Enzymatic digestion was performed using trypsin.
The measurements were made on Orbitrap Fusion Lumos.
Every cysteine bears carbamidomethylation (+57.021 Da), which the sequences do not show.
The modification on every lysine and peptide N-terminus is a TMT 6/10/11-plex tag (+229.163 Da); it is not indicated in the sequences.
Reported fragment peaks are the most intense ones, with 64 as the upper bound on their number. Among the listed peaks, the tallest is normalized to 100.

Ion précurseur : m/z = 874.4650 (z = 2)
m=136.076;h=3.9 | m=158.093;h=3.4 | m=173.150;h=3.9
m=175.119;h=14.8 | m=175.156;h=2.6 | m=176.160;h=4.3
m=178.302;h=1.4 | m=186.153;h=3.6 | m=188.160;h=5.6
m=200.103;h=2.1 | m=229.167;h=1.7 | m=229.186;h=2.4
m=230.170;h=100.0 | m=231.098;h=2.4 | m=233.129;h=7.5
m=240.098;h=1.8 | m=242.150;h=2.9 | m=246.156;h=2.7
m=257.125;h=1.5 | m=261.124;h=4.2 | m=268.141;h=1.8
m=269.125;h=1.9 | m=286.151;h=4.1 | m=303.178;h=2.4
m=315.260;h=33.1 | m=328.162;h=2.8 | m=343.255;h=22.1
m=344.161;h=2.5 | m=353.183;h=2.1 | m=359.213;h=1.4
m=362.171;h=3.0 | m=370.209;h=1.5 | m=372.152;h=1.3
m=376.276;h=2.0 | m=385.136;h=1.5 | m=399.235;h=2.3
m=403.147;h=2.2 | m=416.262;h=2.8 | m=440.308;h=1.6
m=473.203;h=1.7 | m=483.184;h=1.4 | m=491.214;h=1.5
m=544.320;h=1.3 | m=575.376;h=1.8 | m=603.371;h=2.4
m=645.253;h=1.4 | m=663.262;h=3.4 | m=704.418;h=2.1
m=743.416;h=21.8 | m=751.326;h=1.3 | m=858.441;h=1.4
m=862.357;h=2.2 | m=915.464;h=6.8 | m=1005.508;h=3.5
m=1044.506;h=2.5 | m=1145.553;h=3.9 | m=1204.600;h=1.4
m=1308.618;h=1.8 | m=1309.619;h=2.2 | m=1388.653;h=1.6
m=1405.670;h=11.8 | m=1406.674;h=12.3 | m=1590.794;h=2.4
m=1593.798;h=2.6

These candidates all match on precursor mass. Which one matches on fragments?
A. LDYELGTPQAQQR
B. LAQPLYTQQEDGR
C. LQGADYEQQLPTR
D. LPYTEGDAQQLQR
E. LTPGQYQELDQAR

The answer is D. Matched b and y fragment ions: 4 for A, 3 for B, 3 for C, 17 for D and 4 for E.

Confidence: 99%
Fragment ions: 230.170 is cleaved tag, 315.260 is a1, 343.255 is b1, 743.416 is y6, 175.119 is y1, 1406.674 is y12 13C, 1405.670 is y12, 233.129 is int PY-CO, 915.464 is y8, 261.124 is int PY, 286.151 is y2-NH3, 136.076 is Imm-Y, 1145.553 is y10, 1005.508 is b7, 158.093 is y1-NH3, 663.262 is int PYTEGD, 362.171 is int PYT, 242.150 is int QL, 416.262 is y3, 328.162 is int AQQ, 1044.506 is y9, 344.161 is int PYT-H2O, 603.371 is b3, 231.098 is int TE, 303.178 is y2, 399.235 is y3-NH3, 1309.619 is y11 13C, 403.147 is int TEGD, 704.418 is b4, 200.103 is int AQ, 1308.618 is y11, 575.376 is a3, 1388.653 is y12-NH3, 440.308 is b2, 257.125 is int QQ, 370.209 is int QQL, 491.214 is int PYTE, 858.441 is y7, 1204.600 is b9, 372.152 is int GDAQ, 544.320 is y4